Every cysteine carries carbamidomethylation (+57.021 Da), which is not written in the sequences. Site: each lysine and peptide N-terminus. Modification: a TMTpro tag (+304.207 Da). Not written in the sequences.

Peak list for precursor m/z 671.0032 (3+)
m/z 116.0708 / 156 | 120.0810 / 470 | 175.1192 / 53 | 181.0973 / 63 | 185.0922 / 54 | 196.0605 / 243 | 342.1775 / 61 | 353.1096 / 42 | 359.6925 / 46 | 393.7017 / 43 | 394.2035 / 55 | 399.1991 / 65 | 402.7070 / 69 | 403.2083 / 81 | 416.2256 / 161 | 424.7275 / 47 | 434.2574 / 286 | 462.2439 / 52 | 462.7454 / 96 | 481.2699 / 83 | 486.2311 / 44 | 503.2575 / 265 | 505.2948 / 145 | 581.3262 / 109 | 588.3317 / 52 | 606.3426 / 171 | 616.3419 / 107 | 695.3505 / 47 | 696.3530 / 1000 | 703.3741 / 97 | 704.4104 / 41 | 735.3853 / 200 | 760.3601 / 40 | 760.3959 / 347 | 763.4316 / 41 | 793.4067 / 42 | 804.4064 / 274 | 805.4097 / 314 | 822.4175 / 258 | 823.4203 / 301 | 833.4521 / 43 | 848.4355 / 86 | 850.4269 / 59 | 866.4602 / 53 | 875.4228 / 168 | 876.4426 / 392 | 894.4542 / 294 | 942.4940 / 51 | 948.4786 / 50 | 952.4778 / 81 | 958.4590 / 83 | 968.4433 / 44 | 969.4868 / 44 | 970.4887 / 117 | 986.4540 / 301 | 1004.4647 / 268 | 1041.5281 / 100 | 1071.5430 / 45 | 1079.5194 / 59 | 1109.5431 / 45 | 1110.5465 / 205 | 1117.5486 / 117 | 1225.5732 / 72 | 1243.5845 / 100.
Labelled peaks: 175.1192 is y1 +R, 416.2256 is y4 +GPS, 503.2575 is y5 +S, 616.3419 is y6 +L, 703.3741 is y7 +S, 760.3959 is y8 +G, 875.4228 is y9 +D, 1004.4647 is y10 +T[Formyl], 1117.5486 is y11 +I, 434.2574 is b1 +E, 581.3262 is b2 +F, 696.3530 is b3 +D, 793.4067 is b4 +P, 894.4542 is b5 +T, 342.1775 is y3-NH3, 399.1991 is y4-NH3, 486.2311 is y5-NH3, 986.4540 is y10-H2O, 876.4426 is b5-H2O, 866.4602 is a5, 185.0922 is int(PS), 120.0810 is imm F
Top hit: EFDPTIT[Formyl]DGSLSGPSR
Certainty: 90%
Could also be: none
Molecular formula: C80[13C]7H136N20[15N]2O32
Theoretical neutral mass: 2009.9867 Da
Mass error: +0.6 ppm
Explained intensity: 53%
Protein match: Caldesmon 1 (Cald1, E9QA15)
Species: Mus musculus
Order not fixed by the main ion series: G13-S15

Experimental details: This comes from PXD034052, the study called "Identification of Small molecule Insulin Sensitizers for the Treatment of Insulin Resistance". Taxon: Mus musculus. The study develops a luminescence-based high-throughput assay for GLUT4 translocation and identifies a small-molecule insulin sensitizer that acts through Unc119 proteins, independently of PPAR. Proteomics samples were TMTpro 16-plex labelled, pooled and fractionated, so each run holds a mix of conditions. The sample: multiplex: pooled TMTpro-16plex channels of mixed experimental conditions. Protein cleavage by trypsin. Spectra were recorded on Orbitrap Eclipse using HCD fragmentation.